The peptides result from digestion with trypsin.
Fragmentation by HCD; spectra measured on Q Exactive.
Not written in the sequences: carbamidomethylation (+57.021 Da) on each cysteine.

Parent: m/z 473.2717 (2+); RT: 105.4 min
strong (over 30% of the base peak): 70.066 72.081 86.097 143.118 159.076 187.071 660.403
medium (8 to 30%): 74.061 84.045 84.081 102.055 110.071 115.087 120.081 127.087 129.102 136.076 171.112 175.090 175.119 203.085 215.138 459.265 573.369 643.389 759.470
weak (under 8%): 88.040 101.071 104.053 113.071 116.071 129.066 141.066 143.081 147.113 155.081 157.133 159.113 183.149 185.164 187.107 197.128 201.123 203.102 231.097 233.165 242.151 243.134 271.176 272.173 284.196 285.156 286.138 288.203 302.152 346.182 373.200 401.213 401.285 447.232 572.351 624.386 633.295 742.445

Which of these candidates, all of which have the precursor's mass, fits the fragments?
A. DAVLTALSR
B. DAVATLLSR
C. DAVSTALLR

C, peptide DAVSTALLR.

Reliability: 99%
Fragment annotation:
175.119: y1
288.203: y2
401.285: y3
573.369: y5
660.403: y6
759.470: y7
187.071: b2
286.138: b3
271.176: y2-NH3
742.445: y7-NH3
88.040: a1
159.076: a2
143.118: AV-CO internal
159.113: VS-CO internal
171.112: AV internal
187.107: VS internal
72.081: Imm-V
74.061: Imm-T
86.097: Imm-L/I